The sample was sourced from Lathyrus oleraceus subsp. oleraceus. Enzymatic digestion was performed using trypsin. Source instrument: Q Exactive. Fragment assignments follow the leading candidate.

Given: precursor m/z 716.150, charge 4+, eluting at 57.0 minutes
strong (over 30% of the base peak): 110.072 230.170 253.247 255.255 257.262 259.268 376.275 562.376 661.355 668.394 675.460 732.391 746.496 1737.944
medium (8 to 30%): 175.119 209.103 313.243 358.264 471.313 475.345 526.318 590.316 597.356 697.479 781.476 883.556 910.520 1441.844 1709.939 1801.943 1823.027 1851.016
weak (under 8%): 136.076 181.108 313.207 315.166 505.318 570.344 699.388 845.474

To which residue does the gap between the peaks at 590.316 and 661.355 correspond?
Difference 71.039, in line with alanine (A) (residue mass 71.037).

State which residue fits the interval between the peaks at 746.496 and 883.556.
The spacing comes out at 137.060. That corresponds to histidine (H), residue mass 137.059.

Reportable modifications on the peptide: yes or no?
Yes. Reportable: a TMT 6/10/11-plex tag on the N-terminus, oxidation on M1, oxidation on M10, a TMT 6/10/11-plex tag on K11 and a TMT 6/10/11-plex tag on K19.

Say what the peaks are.
376.275 (y1), 475.345 (y2), 562.376 (y3), 675.460 (y4), 746.496 (y5), 883.556 (y6), 590.316 (b3), 661.355 (b4), 732.391 (b5), 845.474 (b6), 358.264 (y1-18), 526.318 (b3-64), 597.356 (b4-64), 668.394 (b5-64), 781.476 (b6-64), 910.520 (b7-64), 1801.943 (b12-64), 110.072 (imm H), 230.170 (cleaved tag)

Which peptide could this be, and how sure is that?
{"[+229.1629]-M[+15.9949]VNAALEEEM[+15.9949]K[+229.1629]EIHALSVK[+229.1629]": "99%"}

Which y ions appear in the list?
y1, y2, y3, y4, y5 and y6.

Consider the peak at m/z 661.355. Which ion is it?
m/z 661.355 is b4: the first 4 residues (MVNA), charge 1+.

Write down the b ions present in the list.
b3, b4, b5 and b6.

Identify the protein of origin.
BolA-like protein 2 (KIW84_071322, A0A9D4ZVQ3, Pisum sativum), residues 54 to 72.